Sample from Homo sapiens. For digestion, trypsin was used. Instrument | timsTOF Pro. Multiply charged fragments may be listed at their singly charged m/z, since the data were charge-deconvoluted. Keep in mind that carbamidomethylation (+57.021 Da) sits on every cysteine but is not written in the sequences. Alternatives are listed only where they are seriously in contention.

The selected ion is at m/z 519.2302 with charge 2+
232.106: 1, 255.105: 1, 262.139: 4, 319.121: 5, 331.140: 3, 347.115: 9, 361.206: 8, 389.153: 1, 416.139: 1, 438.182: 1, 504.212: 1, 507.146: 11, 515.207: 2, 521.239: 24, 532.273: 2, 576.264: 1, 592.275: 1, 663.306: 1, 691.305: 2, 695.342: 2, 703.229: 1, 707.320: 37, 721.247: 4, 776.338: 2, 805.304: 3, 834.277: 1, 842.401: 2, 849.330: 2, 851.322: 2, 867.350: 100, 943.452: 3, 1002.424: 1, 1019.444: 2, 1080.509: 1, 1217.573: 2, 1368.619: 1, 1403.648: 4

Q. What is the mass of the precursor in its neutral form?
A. The neutral mass is 1036.446 Da, from (m/z − 1.00728) × 2.

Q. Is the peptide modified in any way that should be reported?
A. Negative.

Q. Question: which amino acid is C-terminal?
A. Lysine, written K.

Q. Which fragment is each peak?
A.
262.139: y2
319.121: int(CW-28)
331.140: b3
347.115: int(CW)
361.206: y3
504.212: y4-17
507.146: int(CWC)
521.239: y4
707.320: y5
849.330: y6-18
867.350: y6

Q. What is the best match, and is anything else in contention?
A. GICWCVDK
Posterior probability: 99%
Other contenders: nothing close